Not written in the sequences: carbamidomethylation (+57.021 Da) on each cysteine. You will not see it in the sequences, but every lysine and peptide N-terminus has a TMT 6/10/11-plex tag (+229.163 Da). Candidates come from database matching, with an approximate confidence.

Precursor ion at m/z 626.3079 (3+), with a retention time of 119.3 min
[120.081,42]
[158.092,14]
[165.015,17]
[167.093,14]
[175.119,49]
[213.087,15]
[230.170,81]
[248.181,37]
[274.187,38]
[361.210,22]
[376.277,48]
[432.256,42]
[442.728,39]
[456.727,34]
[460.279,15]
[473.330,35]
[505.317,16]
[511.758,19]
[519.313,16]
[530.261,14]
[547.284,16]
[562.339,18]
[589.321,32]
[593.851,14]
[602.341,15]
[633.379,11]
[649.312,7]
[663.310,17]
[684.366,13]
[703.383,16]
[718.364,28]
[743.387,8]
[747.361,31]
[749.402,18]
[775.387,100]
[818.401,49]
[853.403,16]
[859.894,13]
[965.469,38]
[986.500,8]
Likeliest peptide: MVEEGHFAAEDVASR
Est. probability: 99%
Modifications: only the fixed ones
Theoretical neutral mass: 1875.8988 Da
Precursor mass error: +1.6 ppm
Explained intensity: 56%
Cleavages seen: 11 of 14
Species: Homo sapiens
Order taken from the database: A9-E10, V12-S14
Matched peaks:
[120.081,42] imm F
[158.092,14] y1-NH3
[165.015,17] none
[167.093,14] none
[175.119,49] y1
[213.087,15] none
[230.170,81] intact tag
[248.181,37] none
[274.187,38] none
[361.210,22] b1
[376.277,48] none
[432.256,42] y4
[442.728,39] none
[456.727,34] b6++
[460.279,15] b2
[473.330,35] none
[505.317,16] none
[511.758,19] none
[519.313,16] none
[530.261,14] b7++
[547.284,16] y5
[562.339,18] none
[589.321,32] b3
[593.851,14] none
[602.341,15] none
[633.379,11] none
[649.312,7] none
[663.310,17] none
[684.366,13] none
[703.383,16] none
[718.364,28] b4
[743.387,8] none
[747.361,31] y7
[749.402,18] none
[775.387,100] b5
[818.401,49] y8
[853.403,16] none
[859.894,13] none
[965.469,38] y9
[986.500,8] none

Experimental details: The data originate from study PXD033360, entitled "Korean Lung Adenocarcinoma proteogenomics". The sample comes from Homo sapiens. Experimental condition: material: lung tissue; clinical group: never-smoker lung adenocarcinoma without EGFR or ALK alteration; extract: tryptic peptides, high-pH reversed-phase fraction, global proteome; fraction: 12. Protease used: trypsin. Peptides were fragmented with HCD and the spectra were recorded on Q Exactive.